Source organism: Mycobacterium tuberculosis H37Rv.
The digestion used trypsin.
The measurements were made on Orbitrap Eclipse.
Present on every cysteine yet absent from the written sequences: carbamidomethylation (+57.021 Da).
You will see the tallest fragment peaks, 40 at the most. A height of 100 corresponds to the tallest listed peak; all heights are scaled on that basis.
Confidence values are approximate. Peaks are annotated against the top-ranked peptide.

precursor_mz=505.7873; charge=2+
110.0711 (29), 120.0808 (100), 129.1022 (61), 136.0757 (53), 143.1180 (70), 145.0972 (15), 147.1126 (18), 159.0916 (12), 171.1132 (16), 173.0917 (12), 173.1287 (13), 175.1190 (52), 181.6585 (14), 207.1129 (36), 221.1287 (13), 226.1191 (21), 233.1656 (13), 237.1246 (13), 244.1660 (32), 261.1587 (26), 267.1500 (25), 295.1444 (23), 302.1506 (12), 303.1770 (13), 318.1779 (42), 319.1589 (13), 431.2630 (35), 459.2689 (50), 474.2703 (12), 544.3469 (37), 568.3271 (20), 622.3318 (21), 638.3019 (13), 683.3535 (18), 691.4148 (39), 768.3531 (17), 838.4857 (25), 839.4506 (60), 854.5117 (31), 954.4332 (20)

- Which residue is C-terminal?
  K, that is, lysine.

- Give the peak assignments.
    147.11 y1
  261.16 y2
  318.18 y3
  431.26 y4
  544.35 y5
  691.41 y6
  838.49 y7
  173.09 b2
  129.10 y1-H2O
  302.15 b3-H2O
  145.10 a2
  120.08 immonium F

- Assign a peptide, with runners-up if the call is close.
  {"ATFFLIGNK": "99%"}

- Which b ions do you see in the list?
  b2.